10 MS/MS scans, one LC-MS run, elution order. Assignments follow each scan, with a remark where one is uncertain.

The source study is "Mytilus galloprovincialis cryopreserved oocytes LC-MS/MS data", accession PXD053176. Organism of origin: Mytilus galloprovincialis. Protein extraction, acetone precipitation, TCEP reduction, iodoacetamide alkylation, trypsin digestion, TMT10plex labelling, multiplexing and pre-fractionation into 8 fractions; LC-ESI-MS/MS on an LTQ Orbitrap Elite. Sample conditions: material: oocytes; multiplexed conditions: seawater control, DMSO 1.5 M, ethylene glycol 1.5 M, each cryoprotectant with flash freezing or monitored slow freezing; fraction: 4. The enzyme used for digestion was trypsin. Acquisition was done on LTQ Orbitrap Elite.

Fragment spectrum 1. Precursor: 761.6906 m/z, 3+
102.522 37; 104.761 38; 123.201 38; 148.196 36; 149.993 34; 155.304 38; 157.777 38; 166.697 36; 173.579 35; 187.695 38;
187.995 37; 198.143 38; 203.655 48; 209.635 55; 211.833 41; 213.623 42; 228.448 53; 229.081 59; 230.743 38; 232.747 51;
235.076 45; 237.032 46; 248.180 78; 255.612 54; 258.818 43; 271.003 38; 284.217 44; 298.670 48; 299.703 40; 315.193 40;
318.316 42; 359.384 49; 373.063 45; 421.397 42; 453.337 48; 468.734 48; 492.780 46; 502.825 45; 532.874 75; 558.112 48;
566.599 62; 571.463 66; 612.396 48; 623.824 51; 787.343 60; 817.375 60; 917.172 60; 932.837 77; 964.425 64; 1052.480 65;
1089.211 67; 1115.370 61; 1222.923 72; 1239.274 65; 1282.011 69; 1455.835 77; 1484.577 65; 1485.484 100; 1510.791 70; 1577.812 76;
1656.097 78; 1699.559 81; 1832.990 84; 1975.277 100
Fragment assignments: no ion series assigned
Top candidate: unidentified

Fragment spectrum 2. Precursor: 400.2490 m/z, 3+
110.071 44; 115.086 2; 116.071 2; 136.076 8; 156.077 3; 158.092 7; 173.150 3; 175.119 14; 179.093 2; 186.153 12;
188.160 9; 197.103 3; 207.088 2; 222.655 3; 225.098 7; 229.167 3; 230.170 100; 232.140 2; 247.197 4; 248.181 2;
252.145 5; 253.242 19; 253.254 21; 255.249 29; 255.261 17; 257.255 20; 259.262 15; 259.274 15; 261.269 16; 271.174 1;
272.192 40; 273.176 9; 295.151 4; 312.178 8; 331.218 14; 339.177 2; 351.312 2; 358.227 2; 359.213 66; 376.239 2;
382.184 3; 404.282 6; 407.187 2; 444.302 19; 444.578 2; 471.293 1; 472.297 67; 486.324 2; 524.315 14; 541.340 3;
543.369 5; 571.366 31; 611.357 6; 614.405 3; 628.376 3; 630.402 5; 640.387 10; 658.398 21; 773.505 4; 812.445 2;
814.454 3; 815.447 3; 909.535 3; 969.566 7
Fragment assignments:
  158.092 y1-NH3
  175.119 y1
  230.170 cleaved tag
  271.174 y5++
  331.218 b1
  444.302 b2
  524.315 y5-NH3
  541.340 y5
  543.369 b3
  630.402 a4
  640.387 b4-H2O
  658.398 b4
Top candidate: [TMT6plex]-TLVDVIGPR
Confidence: very low

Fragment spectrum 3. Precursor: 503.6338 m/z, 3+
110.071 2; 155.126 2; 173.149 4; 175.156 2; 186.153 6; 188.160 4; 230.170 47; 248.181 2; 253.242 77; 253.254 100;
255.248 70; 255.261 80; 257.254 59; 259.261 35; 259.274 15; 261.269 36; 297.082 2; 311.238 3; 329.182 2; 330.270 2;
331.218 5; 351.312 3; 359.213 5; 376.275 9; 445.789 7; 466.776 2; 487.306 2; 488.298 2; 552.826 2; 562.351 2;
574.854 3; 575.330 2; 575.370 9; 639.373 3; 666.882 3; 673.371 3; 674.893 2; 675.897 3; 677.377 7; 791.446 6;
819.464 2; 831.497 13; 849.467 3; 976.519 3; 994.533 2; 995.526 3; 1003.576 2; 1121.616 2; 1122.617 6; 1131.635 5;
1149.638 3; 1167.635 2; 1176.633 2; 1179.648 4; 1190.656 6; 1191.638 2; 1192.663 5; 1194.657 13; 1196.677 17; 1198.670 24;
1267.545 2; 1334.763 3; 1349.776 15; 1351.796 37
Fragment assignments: no ion series assigned
Top candidate: no peptide assigned

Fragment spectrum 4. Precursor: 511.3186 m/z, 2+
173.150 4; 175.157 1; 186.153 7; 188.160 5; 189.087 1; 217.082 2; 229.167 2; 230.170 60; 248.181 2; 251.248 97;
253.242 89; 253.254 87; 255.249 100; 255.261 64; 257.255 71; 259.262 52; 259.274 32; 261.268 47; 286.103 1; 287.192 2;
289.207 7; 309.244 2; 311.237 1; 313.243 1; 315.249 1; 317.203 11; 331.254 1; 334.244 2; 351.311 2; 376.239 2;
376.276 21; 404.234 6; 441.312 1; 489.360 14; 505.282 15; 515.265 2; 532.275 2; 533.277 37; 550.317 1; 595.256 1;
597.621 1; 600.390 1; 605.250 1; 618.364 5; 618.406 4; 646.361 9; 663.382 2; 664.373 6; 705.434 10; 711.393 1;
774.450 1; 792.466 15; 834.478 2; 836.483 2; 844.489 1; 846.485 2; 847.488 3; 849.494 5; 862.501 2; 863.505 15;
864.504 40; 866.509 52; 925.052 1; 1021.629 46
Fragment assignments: no ion series assigned
Top candidate: no reliable match

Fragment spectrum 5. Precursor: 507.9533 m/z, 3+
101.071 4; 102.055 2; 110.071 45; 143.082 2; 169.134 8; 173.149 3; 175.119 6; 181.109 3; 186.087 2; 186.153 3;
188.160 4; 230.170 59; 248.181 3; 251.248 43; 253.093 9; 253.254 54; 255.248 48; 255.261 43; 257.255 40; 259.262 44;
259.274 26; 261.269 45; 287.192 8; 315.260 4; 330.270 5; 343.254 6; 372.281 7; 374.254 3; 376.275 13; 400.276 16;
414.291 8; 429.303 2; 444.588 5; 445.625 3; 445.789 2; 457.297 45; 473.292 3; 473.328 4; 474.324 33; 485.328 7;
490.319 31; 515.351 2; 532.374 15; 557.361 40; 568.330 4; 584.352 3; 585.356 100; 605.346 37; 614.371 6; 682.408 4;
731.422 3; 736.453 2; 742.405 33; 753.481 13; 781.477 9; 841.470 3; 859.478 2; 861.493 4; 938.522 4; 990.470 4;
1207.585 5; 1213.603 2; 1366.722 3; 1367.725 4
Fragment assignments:
  102.055 imm E
  175.119 y1
  230.170 cleaved tag
  315.260 a1
  343.254 b1
  414.291 b2
  485.328 b3
  515.351 y2-NH3
  532.374 y2
  614.371 b4
  731.422 y4-NH3
  990.470 b7
Top candidate: [TMT6plex]-LAAEC[Carbamidomethyl]TDK[TMT6plex]R
Confidence: moderate
Apparently also in the isolation window: [TMT6plex]-GLGQPVHDNK[TMT6plex]/3 at m/z 508.30, with y1 376.275, b2 400.276, b3 457.297, y2 490.319, b4 585.356, y3 605.346, b5 682.408, y4 742.405, b6 781.477, y5 841.470, y6 938.522

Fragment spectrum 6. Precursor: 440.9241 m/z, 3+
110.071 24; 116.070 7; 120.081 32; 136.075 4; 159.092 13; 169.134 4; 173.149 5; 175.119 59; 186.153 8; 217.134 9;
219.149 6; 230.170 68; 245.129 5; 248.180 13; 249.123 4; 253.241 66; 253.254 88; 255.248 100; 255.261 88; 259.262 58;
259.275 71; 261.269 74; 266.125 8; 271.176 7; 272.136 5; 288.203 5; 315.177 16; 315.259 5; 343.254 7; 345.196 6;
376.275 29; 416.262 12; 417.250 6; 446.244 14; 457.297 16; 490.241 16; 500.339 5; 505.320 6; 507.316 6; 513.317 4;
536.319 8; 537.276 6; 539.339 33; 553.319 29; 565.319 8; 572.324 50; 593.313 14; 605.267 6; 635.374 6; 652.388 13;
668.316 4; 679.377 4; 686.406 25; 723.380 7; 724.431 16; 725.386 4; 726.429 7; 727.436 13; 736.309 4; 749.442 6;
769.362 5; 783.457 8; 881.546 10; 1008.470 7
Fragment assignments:
  110.071 imm H
  175.119 y1
  230.170 cleaved tag
  271.176 y2-NH3
  288.203 y2
  315.259 a1
  343.254 b1
  416.262 y3
  457.297 b2
  553.319 y4
  565.319 b8-NH3++
  572.324 b3
  652.388 y5
  749.442 y6
Top candidate: [TMT6plex]-LNDPVHQLR
Confidence: very high

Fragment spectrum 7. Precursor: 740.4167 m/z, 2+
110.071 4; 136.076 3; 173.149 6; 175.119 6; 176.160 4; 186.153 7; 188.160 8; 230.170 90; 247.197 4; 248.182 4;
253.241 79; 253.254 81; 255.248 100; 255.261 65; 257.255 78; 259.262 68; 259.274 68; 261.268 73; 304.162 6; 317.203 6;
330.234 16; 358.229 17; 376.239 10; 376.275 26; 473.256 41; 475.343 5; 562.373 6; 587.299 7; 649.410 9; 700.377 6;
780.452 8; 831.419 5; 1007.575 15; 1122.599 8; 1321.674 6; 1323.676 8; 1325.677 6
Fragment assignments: no ion series assigned
Top candidate: no confident match

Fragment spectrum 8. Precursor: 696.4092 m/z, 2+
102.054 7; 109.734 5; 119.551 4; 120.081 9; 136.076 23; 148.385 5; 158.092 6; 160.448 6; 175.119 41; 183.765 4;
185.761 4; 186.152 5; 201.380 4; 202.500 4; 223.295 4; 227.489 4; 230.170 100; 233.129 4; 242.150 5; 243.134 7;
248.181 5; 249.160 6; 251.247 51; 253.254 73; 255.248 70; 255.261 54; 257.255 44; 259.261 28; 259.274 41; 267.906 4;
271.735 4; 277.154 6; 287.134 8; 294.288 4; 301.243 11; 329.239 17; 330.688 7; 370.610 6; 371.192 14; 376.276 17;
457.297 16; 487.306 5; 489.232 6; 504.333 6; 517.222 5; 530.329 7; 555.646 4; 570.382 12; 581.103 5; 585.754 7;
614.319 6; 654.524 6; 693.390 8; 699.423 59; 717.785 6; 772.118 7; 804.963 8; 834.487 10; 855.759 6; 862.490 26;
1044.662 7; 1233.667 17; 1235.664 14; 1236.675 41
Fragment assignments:
  102.054 imm E
  136.076 imm Y
  158.092 y1-NH3
  175.119 y1
  230.170 cleaved tag
  287.134 y2-NH3
  301.243 a1
  329.239 b1
  371.192 internal QLE
  457.297 b2
  530.329 y4
  570.382 b3
  693.390 y5
  699.423 b4
  834.487 a5
  862.490 b5
Top candidate: [TMT6plex]-VQLEYILER
Confidence: moderate

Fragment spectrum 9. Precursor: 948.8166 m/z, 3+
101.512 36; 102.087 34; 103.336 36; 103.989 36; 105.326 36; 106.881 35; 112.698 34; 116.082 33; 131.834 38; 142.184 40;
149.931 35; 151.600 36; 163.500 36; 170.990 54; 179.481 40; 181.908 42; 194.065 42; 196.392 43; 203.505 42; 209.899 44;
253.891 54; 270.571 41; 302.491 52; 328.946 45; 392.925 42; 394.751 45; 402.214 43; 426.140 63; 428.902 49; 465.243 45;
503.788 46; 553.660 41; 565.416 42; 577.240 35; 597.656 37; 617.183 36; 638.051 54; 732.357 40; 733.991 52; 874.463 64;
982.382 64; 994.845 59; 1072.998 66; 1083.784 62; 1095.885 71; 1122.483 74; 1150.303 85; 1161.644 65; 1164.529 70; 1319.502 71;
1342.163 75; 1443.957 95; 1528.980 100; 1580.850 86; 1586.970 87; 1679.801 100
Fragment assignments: no ion series assigned
Top candidate: no reliable match

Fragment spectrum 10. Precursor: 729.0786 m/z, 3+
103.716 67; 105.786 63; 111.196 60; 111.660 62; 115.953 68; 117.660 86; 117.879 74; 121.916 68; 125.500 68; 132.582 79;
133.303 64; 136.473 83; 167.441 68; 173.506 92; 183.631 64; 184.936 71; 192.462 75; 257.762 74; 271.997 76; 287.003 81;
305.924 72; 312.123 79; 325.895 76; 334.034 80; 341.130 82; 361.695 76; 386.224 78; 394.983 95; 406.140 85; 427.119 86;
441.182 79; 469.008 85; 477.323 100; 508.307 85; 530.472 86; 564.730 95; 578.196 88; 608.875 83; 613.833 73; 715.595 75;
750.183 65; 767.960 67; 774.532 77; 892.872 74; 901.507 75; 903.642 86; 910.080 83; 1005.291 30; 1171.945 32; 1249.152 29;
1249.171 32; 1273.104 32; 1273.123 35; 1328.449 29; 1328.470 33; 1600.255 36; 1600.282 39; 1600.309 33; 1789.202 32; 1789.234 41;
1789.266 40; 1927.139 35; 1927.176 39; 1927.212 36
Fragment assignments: no ion series assigned
Top candidate: unidentified